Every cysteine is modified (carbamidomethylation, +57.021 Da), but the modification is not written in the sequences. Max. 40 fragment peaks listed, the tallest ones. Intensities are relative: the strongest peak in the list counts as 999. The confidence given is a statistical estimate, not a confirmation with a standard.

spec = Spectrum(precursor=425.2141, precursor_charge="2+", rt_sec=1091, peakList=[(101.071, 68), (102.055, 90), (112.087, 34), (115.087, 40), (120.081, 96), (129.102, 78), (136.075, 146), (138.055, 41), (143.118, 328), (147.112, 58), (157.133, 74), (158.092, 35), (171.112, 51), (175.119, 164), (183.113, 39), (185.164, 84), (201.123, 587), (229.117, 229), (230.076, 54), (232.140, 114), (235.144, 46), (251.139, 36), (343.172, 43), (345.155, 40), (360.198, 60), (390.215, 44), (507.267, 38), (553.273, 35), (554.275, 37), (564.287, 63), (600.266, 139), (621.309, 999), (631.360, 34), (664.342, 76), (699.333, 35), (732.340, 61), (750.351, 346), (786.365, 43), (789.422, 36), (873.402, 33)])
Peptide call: VEGGFQGR
Reliability: high, 99%
PTMs: none
Chemical formula: C36H56N12O12
Monoisotopic mass: 848.4141 Da
Mass error: -0.5 ppm
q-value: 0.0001
From protein: Protein farnesyltransferase subunit beta (Mp_7g16450, A0AAF6C0D3)
Position in protein: 254-261
Taxon: Marchantia polymorpha
Observed mass: 848.414 Da
Order not fixed by the main ion series: none
Peak identities:
101.071 → imm Q
102.055 → imm E
112.087 → imm R-NH3
120.081 → imm F
158.092 → y1-NH3
175.119 → y1
201.123 → a2
229.117 → b2
232.140 → y2
343.172 → y3-NH3
360.198 → y3
507.267 → y4
564.287 → y5
621.309 → y6
732.340 → y7-H2O
750.351 → y7

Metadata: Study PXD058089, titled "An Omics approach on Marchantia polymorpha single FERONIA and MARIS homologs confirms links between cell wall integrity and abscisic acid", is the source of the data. The sample analysed here came from Marchantia polymorpha. Protease used: trypsin. Instrument: Q Exactive Plus (fragmentation by HCD).